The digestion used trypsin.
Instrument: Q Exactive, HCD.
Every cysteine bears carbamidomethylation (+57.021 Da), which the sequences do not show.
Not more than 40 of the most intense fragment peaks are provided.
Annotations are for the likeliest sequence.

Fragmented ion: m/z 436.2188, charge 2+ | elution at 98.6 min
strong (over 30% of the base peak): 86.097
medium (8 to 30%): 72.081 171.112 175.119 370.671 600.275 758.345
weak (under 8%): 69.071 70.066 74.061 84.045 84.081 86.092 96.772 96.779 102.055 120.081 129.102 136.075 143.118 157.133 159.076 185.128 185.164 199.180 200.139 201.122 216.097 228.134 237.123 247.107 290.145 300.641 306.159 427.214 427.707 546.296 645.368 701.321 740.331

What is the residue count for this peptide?
Residue count: 7.

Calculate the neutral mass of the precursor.
The value is 870.423 Da, the product of (m/z − 1.00728) and 2.

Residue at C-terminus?
It is arginine (R).

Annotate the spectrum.
y1 175.119; y2 290.145; y4 600.275; y4 2+ 300.641; y5 701.321; y6 758.345; b2 171.112; y6-H2O 740.331; y6-H2O 2+ 370.671; a2 143.118; parent-H2O 2+ 427.214; parent-NH3 2+ 427.707; internal GT 159.076; Imm-T 74.061; Imm-L/I 86.097; Imm-F 120.081; Imm-Y 136.075

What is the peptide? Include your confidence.
IGTYFDR, very likely, 95%

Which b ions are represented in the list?
b2.

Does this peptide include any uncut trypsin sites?
None were missed.

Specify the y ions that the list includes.
y1, y2, y4, y5 and y6.

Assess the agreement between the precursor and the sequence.
The expected m/z is 436.2191, making the error -0.6 ppm.